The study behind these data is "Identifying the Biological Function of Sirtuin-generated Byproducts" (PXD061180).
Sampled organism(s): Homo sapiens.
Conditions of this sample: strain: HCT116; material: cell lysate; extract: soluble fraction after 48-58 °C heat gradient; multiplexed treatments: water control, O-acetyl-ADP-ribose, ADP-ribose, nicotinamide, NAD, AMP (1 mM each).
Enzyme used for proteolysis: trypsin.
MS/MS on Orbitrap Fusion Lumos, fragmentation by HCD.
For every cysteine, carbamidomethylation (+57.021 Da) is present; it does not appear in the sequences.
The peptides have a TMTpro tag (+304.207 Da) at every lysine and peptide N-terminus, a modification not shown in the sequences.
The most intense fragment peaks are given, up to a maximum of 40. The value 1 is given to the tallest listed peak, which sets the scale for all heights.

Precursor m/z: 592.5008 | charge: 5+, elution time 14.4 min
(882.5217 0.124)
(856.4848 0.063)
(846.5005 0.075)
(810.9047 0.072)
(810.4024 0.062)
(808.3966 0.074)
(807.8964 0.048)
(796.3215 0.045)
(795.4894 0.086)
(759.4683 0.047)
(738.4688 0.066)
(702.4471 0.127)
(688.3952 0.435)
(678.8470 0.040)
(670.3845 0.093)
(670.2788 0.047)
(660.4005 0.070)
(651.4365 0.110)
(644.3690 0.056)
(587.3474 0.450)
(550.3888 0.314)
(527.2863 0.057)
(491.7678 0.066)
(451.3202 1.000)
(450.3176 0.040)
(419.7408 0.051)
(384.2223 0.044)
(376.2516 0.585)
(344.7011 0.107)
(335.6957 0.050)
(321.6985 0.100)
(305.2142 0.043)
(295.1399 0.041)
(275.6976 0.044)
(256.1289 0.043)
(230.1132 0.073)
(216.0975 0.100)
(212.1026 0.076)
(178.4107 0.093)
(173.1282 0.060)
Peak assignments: 451.3202 [y1 +K], 550.3888 [y2 +V], 275.6976 [y2²⁺], 651.4365 [y3 +T], 738.4688 [y4 +S], 795.4894 [y5 +G], 882.5217 [y6 +S], 376.2516 [b1 +A], 587.3474 [b3 +PN], 688.3952 [b4 +T], 856.4848 [b6 +PA], 670.3845 [b4-H2O], 660.4005 [a4], 212.1026 [int(PN)], 216.0975 [int(NT)], 230.1132 [int(QT)], 256.1289 [int(PAS)], 305.2142 [intact tag]
Peptide call: APNTPASGANGDGSMSQTQSGSTVK, probability 90%
Formula: C108[13C]14H202N32[15N]4O46S; Mass error: +1.0 ppm; Intensity explained: 73%; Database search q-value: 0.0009; Taxon: Achromobacter lyticus; Residues whose order the peaks leave open: P2-N3, P5-A6, S7-Q19